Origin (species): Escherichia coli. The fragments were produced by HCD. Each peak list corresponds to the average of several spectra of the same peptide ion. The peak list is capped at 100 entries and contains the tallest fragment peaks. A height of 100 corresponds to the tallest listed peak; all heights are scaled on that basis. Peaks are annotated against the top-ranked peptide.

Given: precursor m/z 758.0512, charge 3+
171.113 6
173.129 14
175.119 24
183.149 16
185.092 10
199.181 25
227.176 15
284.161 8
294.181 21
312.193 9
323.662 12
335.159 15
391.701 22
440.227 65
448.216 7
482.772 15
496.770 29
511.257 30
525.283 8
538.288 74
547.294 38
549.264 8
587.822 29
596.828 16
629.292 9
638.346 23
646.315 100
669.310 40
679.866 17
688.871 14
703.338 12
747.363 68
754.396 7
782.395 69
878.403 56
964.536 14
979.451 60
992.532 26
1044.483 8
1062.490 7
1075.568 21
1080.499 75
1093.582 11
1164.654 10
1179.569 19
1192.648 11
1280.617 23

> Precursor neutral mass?
By the relation M = (m/z − 1.00728) × 3, M is 2271.132 Da.

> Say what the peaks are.
175.119,y1
448.216,y4
549.264,y5
646.315,y6
323.662,y6(2+)
747.363,y7
878.403,y8
979.451,y9
1080.499,y10
1179.569,y11
1280.617,y12
669.310,b5
335.159,b5(2+)
782.395,b6
391.701,b6(2+)
440.227,b7(2+)
992.532,b8
496.770,b8(2+)
1093.582,b9
547.294,b9(2+)
1192.648,b10
596.828,b10(2+)
629.292,y6-NH3
1062.490,y10-H2O
1075.568,b9-H2O
538.288,b9-H2O(2+)
587.822,b10-H2O(2+)
638.346,b11-H2O(2+)
688.871,b12-H2O(2+)
754.396,b13-H2O(2+)
964.536,a8
1164.654,a10
294.181,PIT-H2O internal
312.193,PIT internal

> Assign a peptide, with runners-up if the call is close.
HRYPDLPITVTTMTPTGSER
How sure: 99%

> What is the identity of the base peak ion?
The peak at m/z 646.315 comes from y6, that is, the last 6 residues (PTGSER), charge 1+.

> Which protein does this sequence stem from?
3-deoxy-D-manno-octulosonic acid transferase (waaA, P0AC75), residues 73 to 92.

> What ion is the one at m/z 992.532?
The ion b8 accounts for m/z 992.532: the first 8 residues (HRYPDLPI), charge 1+.